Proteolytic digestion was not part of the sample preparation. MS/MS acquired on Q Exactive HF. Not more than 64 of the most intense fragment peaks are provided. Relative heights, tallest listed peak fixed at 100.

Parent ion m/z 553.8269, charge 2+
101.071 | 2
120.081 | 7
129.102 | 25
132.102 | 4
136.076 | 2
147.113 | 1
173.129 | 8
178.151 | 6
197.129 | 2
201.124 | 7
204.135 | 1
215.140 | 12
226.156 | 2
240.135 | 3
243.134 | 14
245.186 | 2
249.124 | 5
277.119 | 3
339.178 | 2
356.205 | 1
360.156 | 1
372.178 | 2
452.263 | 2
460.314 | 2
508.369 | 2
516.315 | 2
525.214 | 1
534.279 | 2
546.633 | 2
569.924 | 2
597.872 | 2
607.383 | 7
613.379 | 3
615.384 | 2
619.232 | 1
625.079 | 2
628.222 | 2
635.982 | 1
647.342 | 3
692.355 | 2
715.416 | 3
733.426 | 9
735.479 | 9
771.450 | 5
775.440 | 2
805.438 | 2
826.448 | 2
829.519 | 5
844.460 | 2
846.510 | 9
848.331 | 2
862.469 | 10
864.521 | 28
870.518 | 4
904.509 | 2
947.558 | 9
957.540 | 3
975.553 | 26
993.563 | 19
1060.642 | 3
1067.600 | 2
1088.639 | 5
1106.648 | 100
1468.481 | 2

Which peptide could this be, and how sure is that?
LEEKFKSLL
Confidence: 99%

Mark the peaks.
Imm-F = 120.081, y1 = 132.102, a2 = 215.140, b2 = 243.134, y2 = 245.186, b3 = 372.178, y4 = 460.314, y5 = 607.383, b5 = 647.342, y6 = 735.479, b6 = 775.440, b7-H2O = 844.460, y7-H2O = 846.510, b7 = 862.469, y7 = 864.521, a8 = 947.558, b8-H2O = 957.540, b8 = 975.553, y8 = 993.563, prec = 1106.648

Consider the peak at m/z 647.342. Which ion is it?
The peak at m/z 647.342 belongs to b5, i.e. the first 5 residues (LEEKF), charge 1+.

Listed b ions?
b2, b3, b5, b6, b7 and b8.

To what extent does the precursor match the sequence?
The m/z calculates to 553.8264, so the error is +0.8 ppm.

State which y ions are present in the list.
y1, y2, y4, y5, y6, y7 and y8.